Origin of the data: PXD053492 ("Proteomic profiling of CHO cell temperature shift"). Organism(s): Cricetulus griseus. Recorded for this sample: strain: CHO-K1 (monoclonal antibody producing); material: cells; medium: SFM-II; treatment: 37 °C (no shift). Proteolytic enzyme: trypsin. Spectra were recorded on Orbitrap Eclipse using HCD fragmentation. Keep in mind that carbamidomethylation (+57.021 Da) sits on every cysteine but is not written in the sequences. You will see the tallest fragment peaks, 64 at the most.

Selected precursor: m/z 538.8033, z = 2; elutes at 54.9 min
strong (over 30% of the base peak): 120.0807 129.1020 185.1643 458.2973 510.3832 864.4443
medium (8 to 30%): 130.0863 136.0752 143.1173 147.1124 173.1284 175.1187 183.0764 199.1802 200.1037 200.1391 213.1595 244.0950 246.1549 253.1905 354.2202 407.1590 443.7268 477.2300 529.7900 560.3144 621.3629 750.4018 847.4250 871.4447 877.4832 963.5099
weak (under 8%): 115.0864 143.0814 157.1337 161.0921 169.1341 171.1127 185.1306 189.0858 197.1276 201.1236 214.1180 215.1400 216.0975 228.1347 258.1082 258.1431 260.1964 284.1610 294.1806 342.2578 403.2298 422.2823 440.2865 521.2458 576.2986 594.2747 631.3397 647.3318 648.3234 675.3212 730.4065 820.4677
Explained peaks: 147.1124 -> y1, 260.1964 -> y2, 458.2973 -> y4, 621.3629 -> y5, 750.4018 -> y6, 864.4443 -> y7, 963.5099 -> y8, 213.1595 -> b2, 129.1020 -> y1-H2O, 130.0863 -> y1-NH3, 440.2865 -> y4-H2O, 847.4250 -> y7-NH3, 185.1643 -> a2, 197.1276 -> internal TL-H2O, 214.1180 -> internal VN, 215.1400 -> internal TL, 136.0752 -> imm(Y)
Possible identities:
#1 IVNEYPTLK (0.99)
Matched intensity: 51%; Observed mass: 1075.592 Da; Residues whose order the peaks leave open: P6-T7